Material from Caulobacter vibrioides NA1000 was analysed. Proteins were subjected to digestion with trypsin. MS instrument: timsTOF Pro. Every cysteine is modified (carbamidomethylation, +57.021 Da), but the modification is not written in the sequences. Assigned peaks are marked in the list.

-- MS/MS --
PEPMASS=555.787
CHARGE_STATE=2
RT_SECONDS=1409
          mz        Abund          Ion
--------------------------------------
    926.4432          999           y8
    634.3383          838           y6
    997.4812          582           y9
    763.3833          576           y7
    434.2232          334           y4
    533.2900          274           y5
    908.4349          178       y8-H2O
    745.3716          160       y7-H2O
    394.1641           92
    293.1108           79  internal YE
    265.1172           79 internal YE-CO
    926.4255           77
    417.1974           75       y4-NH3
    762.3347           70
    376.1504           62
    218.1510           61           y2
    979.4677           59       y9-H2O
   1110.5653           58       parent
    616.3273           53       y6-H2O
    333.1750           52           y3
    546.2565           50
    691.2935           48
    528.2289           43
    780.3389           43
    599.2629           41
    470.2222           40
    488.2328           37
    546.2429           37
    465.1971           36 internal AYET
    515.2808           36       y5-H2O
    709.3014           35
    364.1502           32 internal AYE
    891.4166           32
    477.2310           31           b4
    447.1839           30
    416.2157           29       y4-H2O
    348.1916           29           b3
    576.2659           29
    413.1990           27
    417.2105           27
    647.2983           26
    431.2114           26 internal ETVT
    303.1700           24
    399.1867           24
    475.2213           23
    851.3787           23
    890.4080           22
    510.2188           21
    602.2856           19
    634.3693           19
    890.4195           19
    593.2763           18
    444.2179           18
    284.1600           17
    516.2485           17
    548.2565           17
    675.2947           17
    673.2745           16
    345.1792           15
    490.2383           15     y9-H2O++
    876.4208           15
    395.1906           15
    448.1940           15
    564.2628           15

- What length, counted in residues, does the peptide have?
  Residue count: 10.

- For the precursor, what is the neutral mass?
  The value is 1109.559 Da, the product of (m/z − 1.00728) and 2.

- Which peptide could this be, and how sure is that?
  IAYETVTDAK (firm, 99%)

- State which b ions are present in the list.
  b3 and b4.

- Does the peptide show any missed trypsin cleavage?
  Zero missed sites.

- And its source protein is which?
  Alanine dehydrogenase (CCNA_03689, A0A0H3CC84), residues 115 to 124.

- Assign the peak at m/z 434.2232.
  That's y4 at m/z 434.2232, in other words the last 4 residues (TDAK), charge 1+.